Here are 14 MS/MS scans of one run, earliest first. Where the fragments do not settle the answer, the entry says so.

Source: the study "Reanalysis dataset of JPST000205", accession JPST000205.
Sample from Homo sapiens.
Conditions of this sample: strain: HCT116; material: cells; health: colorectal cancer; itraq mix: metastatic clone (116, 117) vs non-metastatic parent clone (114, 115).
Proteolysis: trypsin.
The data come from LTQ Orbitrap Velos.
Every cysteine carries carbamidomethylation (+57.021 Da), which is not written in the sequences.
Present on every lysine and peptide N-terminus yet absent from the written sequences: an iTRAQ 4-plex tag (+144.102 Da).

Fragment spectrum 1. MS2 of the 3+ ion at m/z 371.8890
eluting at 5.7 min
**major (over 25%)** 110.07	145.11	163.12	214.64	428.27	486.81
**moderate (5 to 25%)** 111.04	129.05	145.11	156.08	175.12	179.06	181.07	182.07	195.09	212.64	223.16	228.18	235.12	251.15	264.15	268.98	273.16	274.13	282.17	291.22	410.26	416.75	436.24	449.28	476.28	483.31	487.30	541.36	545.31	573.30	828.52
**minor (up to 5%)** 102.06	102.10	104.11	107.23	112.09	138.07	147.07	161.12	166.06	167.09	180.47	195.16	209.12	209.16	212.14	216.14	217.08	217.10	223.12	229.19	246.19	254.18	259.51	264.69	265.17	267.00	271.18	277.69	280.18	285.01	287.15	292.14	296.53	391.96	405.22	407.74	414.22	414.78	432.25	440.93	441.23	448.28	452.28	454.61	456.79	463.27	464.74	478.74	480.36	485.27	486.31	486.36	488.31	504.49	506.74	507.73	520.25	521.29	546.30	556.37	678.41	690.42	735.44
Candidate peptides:
1. HPGHIHK (low)
2. HPGHLHK (low)
These differ only by I and L, which have the same mass.
Assignments for the first candidate: 110.07 = imm H; 145.11 = tag ion; 214.64 = y2++; 254.18 = a1; 271.18 = y3++; 282.17 = b1; 287.15 = b4++; 291.22 = y1; 292.14 = int(PGH); 405.22 = int(PGHI); 410.26 = y2-H2O; 416.75 = y6++; 428.27 = y2; 436.24 = b3; 541.36 = y3; 545.31 = a4; 573.30 = b4; 678.41 = y4; 735.44 = y5

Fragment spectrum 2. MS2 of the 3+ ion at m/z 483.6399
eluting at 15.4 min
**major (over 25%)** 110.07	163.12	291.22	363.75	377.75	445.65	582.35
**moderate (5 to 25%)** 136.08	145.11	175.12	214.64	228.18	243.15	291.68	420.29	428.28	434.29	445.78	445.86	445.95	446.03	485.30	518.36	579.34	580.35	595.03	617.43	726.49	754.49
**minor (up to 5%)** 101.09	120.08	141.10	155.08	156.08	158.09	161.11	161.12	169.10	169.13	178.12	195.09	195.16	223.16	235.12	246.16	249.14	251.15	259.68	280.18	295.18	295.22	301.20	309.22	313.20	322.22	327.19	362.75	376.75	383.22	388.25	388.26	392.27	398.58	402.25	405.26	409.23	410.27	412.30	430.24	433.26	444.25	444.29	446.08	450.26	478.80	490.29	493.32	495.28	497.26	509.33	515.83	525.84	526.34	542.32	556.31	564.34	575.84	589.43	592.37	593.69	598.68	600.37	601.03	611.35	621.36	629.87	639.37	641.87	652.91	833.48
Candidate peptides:
1. TKVHLPGHK (very high)
Assignments: 110.07 = imm H; 145.11 = tag ion; 214.64 = y2++; 243.15 = y3++; 246.16 = b1; 259.68 = b2++; 291.22 = y1; 291.68 = y4++; 309.22 = b3++; 377.75 = b4++; 410.27 = y2-H2O; 428.28 = y2; 434.29 = b5++; 485.30 = y3; 509.33 = int(KVH); 518.36 = b2; 564.34 = y4-H2O; 582.35 = y4; 589.43 = a3; 617.43 = b3; 726.49 = a4; 754.49 = b4

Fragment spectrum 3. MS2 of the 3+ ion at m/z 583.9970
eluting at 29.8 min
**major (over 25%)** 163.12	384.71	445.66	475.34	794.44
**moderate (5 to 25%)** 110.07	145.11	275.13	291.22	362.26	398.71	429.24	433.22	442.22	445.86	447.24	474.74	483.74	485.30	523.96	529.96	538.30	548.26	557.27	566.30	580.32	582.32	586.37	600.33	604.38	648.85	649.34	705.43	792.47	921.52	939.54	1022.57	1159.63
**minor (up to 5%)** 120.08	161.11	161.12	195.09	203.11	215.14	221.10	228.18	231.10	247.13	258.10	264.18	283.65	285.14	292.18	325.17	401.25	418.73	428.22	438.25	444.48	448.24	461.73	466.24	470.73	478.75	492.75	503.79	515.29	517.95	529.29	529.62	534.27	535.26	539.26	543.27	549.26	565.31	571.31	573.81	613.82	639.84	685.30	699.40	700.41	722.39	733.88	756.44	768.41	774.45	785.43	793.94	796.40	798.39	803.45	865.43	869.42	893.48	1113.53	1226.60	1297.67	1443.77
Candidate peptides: unidentified

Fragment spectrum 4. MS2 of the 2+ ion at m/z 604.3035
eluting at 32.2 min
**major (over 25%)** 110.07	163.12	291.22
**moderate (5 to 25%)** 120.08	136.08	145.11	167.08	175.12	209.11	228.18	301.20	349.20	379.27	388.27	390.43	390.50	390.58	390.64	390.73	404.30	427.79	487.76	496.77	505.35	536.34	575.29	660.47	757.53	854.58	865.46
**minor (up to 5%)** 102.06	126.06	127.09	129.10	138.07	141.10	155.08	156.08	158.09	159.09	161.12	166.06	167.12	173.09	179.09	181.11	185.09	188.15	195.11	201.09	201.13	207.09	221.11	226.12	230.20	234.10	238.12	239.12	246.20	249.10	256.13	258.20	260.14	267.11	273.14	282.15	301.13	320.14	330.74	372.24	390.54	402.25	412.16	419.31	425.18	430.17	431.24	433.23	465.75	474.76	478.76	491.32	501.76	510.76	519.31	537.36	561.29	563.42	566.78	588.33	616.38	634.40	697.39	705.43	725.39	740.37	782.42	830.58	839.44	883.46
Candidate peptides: no reliable match

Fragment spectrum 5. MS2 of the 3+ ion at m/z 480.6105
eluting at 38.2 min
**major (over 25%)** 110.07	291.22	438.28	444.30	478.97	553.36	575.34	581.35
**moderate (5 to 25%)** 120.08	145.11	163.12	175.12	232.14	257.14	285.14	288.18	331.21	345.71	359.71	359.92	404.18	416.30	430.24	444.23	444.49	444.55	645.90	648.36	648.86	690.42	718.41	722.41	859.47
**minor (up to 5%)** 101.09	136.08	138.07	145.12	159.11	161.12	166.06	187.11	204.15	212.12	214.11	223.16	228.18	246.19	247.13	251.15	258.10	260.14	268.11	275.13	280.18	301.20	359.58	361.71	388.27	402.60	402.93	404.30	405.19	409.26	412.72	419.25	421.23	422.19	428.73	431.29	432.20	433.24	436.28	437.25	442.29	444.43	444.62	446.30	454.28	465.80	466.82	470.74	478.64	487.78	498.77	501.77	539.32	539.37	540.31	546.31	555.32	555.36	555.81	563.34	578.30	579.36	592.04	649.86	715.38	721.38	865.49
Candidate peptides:
1. SVLHHFHFK (very high)
Assignments: 110.07 = imm H; 120.08 = imm F; 145.11 = tag ion; 204.15 = a1; 223.16 = int(LH-CO); 232.14 = b1; 247.13 = int(HH-CO); 251.15 = int(LH); 257.14 = int(HF-CO); 275.13 = int(HH); 285.14 = int(HF); 288.18 = y3++; 291.22 = y1; 331.21 = b2; 359.71 = b5++; 361.71 = y4++; 416.30 = a3; 422.19 = int(HHF); 430.24 = y5++; 432.20 = int(FHF); 433.24 = b6++; 438.28 = y2; 444.30 = b3; 498.77 = y6++; 501.77 = b7++; 553.36 = a4; 563.34 = b4-H2O; 575.34 = y3; 581.35 = b4; 690.42 = a5; 718.41 = b5; 722.41 = y4; 859.47 = y5; 865.49 = b6

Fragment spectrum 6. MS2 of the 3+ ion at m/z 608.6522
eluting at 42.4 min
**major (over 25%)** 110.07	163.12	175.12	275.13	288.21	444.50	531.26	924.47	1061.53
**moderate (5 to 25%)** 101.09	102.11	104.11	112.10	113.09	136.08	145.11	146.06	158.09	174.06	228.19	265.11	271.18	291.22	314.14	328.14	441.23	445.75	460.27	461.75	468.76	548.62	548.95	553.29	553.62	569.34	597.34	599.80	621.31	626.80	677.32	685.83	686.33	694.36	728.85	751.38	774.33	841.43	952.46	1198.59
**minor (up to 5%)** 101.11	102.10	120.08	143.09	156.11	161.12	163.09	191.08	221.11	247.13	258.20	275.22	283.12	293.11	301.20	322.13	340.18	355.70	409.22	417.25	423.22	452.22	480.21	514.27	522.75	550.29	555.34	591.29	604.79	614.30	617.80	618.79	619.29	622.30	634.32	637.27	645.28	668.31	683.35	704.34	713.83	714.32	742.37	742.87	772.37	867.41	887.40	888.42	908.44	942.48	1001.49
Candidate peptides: not identified

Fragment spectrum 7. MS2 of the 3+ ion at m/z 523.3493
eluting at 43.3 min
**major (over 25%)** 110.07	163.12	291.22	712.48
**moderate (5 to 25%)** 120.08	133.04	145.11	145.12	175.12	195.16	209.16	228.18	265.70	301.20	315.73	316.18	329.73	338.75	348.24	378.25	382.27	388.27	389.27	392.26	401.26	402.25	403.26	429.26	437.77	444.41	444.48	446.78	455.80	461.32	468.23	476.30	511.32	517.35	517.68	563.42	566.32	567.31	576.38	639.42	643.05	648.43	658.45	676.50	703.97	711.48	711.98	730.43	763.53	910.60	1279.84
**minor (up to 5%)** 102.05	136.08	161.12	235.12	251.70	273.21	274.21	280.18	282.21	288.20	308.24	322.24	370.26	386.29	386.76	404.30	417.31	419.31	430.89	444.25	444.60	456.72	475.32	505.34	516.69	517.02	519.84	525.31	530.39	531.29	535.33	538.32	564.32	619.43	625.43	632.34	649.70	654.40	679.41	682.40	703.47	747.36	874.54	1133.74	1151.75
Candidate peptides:
1. KLQFSLKK (high)
Assignments: 120.08 = imm F; 145.11 = tag ion; 209.16 = b1++; 265.70 = b2++; 273.21 = y1-H2O; 282.21 = y2++; 291.22 = y1; 329.73 = b3++; 338.75 = y3++; 382.27 = y4++; 403.26 = b4++; 417.31 = b1; 437.77 = b5-H2O++; 446.78 = b5++; 455.80 = y5++; 511.32 = y6-NH3++; 517.35 = parent-H2O+++; 517.68 = parent-NH3+++; 519.84 = y6++; 530.39 = b2; 563.42 = y2; 576.38 = y7++; 639.42 = b7++; 658.45 = b3; 676.50 = y3; 763.53 = y4; 874.54 = b5-H2O; 910.60 = y5; 1133.74 = y7-H2O; 1151.75 = y7

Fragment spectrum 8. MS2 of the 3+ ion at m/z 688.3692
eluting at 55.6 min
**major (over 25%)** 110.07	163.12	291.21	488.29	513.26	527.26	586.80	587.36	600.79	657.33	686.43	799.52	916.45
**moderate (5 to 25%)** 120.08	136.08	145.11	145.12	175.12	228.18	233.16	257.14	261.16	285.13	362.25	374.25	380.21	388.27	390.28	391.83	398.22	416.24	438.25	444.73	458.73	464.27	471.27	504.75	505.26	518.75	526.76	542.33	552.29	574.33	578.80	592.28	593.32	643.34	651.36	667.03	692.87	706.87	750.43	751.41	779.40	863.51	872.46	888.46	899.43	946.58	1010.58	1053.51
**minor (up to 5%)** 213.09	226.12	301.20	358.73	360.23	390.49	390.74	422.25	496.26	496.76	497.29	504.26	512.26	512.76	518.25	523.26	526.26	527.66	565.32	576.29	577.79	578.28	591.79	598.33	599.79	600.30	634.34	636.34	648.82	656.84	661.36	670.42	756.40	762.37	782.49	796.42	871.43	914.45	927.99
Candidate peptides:
1. YREWHHFLVVNM(+15.99)K (very high)
Assignments: 110.07 = imm H; 120.08 = imm F; 136.08 = imm Y; 145.11 = tag ion; 233.16 = int(FL-CO); 257.14 = int(HF-CO); 261.16 = int(FL); 285.13 = int(HF); 291.21 = y1; 360.23 = int(FLV); 374.25 = y2-CH4SO; 398.22 = int(HFL); 438.25 = y2; 458.73 = b5++; 464.27 = b2; 488.29 = y3-CH4SO; 497.29 = int(HFLV); 518.25 = b6-H2O++; 518.75 = b6-NH3++; 527.26 = b6++; 542.33 = y8-CH4SO++; 552.29 = y3; 565.32 = a3; 574.33 = y8++; 576.29 = b3-NH3; 587.36 = y4-CH4SO; 591.79 = b7-H2O++; 592.28 = b7-NH3++; 593.32 = b3; 600.79 = b7++; 634.34 = y4-NH3; 648.82 = b8-NH3++; 651.36 = y4; 657.33 = b8++; 667.03 = parent-CH4SO+++; 686.43 = y5-CH4SO; 706.87 = b9++; 750.43 = y5; 756.40 = b10++; 762.37 = b4-NH3; 779.40 = b4; 799.52 = y6-CH4SO; 863.51 = y6; 888.46 = a5; 899.43 = b5-NH3; 916.45 = b5; 946.58 = y7-CH4SO; 1010.58 = y7; 1053.51 = b6

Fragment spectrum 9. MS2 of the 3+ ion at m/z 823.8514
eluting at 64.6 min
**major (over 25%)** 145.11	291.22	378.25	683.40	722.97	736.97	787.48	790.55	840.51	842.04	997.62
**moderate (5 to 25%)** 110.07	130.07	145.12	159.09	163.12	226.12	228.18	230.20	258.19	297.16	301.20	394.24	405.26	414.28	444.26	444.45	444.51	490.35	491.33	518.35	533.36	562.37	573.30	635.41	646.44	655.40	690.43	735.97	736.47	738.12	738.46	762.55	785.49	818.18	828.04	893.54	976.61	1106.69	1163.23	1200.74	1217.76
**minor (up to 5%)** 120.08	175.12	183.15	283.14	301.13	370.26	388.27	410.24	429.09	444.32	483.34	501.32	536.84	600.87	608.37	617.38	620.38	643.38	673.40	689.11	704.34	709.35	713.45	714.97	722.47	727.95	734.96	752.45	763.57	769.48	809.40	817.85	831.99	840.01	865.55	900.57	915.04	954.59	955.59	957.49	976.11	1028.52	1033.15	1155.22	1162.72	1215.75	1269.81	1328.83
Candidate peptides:
1. IFIKPNAQKPLPQALSK (very high)
Assignments: 120.08 = imm F; 145.11 = tag ion; 226.12 = int(PQ); 230.20 = a1; 258.19 = b1; 283.14 = int(PNA); 291.22 = y1; 297.16 = int(PQA); 370.26 = int(KP); 378.25 = y2; 394.24 = y6++; 405.26 = b2; 410.24 = int(LPQA); 483.34 = int(IKP); 490.35 = a3; 491.33 = y3; 501.32 = b6++; 518.35 = b3; 533.36 = int(FIK); 536.84 = b7++; 562.37 = y4; 600.87 = b8++; 620.38 = int(PLPQAL); 635.41 = y9++; 673.40 = y5-NH3; 683.40 = int(PNAQK); 689.11 = y15+++; 690.43 = y5; 734.96 = y11++; 736.97 = b9++; 738.12 = y16+++; 738.46 = y16+++ M+1; 762.55 = a4; 785.49 = b10++; 787.48 = y6; 790.55 = b4; 817.85 = parent-H2O+++; 818.18 = parent-NH3+++; 831.99 = y13-NH3++; 840.51 = y13++; 842.04 = b11++; 900.57 = y7; 954.59 = b13++; 976.61 = y14++; 997.62 = y8; 1033.15 = y15++; 1106.69 = y16++; 1200.74 = b8; 1269.81 = y9

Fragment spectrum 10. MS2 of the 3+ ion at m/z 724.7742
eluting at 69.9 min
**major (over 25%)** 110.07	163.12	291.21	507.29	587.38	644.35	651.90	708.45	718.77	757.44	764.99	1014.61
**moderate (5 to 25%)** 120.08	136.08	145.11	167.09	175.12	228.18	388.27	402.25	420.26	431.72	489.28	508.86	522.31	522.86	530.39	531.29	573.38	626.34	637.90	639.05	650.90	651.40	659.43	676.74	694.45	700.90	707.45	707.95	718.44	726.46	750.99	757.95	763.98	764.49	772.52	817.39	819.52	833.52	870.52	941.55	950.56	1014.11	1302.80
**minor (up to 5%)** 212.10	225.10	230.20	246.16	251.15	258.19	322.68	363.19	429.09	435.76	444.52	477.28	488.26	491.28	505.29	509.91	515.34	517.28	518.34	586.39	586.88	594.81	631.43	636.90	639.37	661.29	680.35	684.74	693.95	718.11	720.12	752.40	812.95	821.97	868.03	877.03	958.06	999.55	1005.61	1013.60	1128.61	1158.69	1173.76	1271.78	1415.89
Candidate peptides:
1. LKEIKEELLHSEK (very high)
Assignments: 110.07 = imm H; 145.11 = tag ion; 225.10 = int(HS); 230.20 = a1; 251.15 = int(LH); 258.19 = b1; 291.21 = y1; 322.68 = y4++; 402.25 = y2-H2O; 420.26 = y2; 435.76 = y6++; 489.28 = y3-H2O; 491.28 = y7-H2O++; 507.29 = y3; 522.86 = b5++; 530.39 = b2; 531.29 = int(KEE); 587.38 = b6++; 626.34 = y4-H2O; 639.05 = y12+++; 639.37 = y12+++ M+1; 644.35 = y4; 651.90 = b7++; 659.43 = b3; 700.90 = y9++; 708.45 = b8++; 718.77 = parent-H2O+++; 757.44 = y5; 764.99 = b9++; 772.52 = b4; 821.97 = y11++; 833.52 = b10++; 868.03 = b11-H2O++; 870.52 = y6; 877.03 = b11++; 941.55 = b12++; 958.06 = y12++; 999.55 = y7; 1128.61 = y8; 1173.76 = b6; 1302.80 = b7; 1415.89 = b8

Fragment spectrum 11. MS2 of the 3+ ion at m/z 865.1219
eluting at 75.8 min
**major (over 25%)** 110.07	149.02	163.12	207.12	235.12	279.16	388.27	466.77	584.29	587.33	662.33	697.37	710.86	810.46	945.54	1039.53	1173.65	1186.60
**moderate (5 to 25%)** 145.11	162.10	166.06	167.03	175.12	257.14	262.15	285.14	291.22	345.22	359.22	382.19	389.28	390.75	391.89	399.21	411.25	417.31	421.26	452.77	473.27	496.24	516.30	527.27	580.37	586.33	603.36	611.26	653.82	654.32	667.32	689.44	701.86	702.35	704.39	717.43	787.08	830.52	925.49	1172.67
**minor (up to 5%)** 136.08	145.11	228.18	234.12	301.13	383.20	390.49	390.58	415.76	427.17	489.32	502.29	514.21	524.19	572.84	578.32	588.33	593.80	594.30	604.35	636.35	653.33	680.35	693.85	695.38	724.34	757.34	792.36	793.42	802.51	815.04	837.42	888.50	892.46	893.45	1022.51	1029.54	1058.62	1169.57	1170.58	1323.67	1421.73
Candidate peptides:
1. KYHIDLDPHFNDILGQHSR (very high)
Assignments: 110.07 = imm H; 136.08 = imm Y; 145.11 = tag ion; 175.12 = y1; 207.12 = int(PH-CO); 235.12 = int(PH); 257.14 = int(HF-CO); 262.15 = y2; 285.14 = int(HF); 301.13 = int(YH); 359.22 = b3++; 382.19 = y3-NH3; 383.20 = y3-NH3 M+1; 399.21 = y3; 415.76 = b4++; 417.31 = b1; 473.27 = b5++; 496.24 = int(PHFN); 514.21 = int(HFND); 527.27 = y4; 578.32 = b7-H2O++; 580.37 = b2; 584.29 = y5; 587.33 = b7++; 593.80 = y10++; 594.30 = y10++ M+1; 611.26 = int(PHFND); 653.33 = y11-H2O++; 653.82 = y11-NH3++; 654.32 = y11-NH3++ M+1; 662.33 = y11++; 680.35 = y6-NH3; 689.44 = a3; 695.38 = b9-H2O++; 697.37 = y6; 701.86 = y12-H2O++; 702.35 = y12-NH3++; 704.39 = b9++; 710.86 = y12++; 717.43 = b3; 724.34 = int(PHFNDI); 802.51 = a4; 810.46 = y7; 830.52 = b4; 892.46 = b12++; 925.49 = y8; 945.54 = b5; 1022.51 = y9-NH3; 1039.53 = y9; 1058.62 = b6; 1169.57 = y10-NH3; 1170.58 = y10-NH3 M+1; 1173.65 = b7; 1186.60 = y10; 1323.67 = y11

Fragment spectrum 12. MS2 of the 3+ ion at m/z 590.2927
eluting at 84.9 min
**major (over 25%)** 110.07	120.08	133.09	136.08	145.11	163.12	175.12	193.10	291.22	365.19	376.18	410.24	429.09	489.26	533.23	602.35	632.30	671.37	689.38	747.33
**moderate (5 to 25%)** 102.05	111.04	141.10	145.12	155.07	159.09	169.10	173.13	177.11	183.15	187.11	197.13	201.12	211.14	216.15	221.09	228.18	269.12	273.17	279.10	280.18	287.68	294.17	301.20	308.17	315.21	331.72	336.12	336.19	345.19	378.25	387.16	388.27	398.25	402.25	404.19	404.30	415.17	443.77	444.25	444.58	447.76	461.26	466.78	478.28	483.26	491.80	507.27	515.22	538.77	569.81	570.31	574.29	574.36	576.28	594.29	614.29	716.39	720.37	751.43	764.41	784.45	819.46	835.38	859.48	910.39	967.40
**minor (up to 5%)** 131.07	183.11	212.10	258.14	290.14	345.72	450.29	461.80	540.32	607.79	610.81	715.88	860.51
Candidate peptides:
1. ACLISLGYDVENDR (very high)
Assignments: 102.05 = imm E; 136.08 = imm Y; 145.11 = tag ion; 173.13 = int(IS-CO); 175.12 = y1; 183.11 = int(IS-H2O); 193.10 = int(GY-CO); 201.12 = int(IS); 216.15 = b1; 221.09 = int(GY); 258.14 = int(SLG); 279.10 = int(YD); 290.14 = y2; 336.12 = int(GYD); 376.18 = b2; 387.16 = y3-NH3; 404.19 = y3; 489.26 = b3; 515.22 = y4-H2O; 533.23 = y4; 574.36 = a4; 602.35 = b4; 614.29 = y5-H2O; 632.30 = y5; 671.37 = b5-H2O; 689.38 = b5; 747.33 = y6; 784.45 = b6-H2O; 859.48 = b7; 910.39 = y7; 967.40 = y8

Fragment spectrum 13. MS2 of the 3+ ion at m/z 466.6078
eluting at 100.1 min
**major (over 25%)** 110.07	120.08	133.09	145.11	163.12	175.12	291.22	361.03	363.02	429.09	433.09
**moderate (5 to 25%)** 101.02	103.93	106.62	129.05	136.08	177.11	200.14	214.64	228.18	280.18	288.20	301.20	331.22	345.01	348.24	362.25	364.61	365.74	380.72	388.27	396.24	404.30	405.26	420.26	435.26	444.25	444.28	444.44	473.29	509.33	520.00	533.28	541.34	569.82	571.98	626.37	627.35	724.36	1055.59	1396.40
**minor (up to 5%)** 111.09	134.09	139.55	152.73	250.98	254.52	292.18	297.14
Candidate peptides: unknown

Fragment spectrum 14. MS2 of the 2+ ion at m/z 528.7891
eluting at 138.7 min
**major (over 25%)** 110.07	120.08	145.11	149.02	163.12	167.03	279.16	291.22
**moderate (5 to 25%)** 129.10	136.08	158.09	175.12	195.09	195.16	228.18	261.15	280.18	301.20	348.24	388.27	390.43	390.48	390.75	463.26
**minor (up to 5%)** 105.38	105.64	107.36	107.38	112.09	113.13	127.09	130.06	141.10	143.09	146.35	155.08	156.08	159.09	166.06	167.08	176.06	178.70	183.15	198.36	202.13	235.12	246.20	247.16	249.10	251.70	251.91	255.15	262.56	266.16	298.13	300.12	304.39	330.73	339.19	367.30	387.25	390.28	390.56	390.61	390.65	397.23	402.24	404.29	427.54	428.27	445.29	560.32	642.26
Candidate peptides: not identified